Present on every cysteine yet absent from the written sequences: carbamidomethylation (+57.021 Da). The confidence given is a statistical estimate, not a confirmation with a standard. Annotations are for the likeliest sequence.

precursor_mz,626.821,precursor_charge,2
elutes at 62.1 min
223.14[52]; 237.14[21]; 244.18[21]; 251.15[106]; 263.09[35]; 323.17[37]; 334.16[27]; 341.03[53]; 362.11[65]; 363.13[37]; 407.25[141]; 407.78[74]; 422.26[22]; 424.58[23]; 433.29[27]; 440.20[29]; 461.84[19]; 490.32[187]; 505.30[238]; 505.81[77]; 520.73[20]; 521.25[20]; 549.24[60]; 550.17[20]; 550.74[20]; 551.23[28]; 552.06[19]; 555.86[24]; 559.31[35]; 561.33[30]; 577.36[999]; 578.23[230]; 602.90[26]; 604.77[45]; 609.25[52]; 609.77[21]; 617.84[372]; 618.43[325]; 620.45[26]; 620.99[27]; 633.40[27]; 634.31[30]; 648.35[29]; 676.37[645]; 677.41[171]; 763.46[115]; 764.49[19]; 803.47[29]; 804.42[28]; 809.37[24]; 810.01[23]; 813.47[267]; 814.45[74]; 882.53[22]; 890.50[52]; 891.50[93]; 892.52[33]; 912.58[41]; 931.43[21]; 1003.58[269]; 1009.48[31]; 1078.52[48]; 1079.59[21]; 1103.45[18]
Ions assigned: y4 490.32, y5 +S 577.36, y6 +V 676.37, y7 +H 813.47, y7++ 407.25, y8 +V 912.58, y9++ +P 505.30, y10++ +T 555.86, b2 +[+27.9949]-NT 244.18, b4 +PV 440.20, b7 +HVS 763.46, b9 +PA 931.43, b10 +F 1078.52, b3-H2O 323.17, b4-H2O 422.26, a6 648.35, prec-H2O++ 617.84, y5 iso1 578.23, y6 iso1 677.41, b7 iso1 764.49, y7 iso1 814.45, b10 iso1 1079.59
Likeliest peptide: [+27.9949]-NTPVHVSPAFR
Estimated probability: 85%
Lower-ranked matches: none close
Intensity explained: 64%; Cleavages seen: 9 of 10; Observed mass: 1251.627 Da; Order not fixed by the main ion series: P8-A9

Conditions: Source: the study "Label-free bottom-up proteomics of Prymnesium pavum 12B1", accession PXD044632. The material is from Prymnesium parvum. Peptides were generated by digestion with trypsin. Fragmentation was carried out by CID, with Orbitrap Fusion as the instrument. Expect fragment mass errors of up to 0.5 m/z.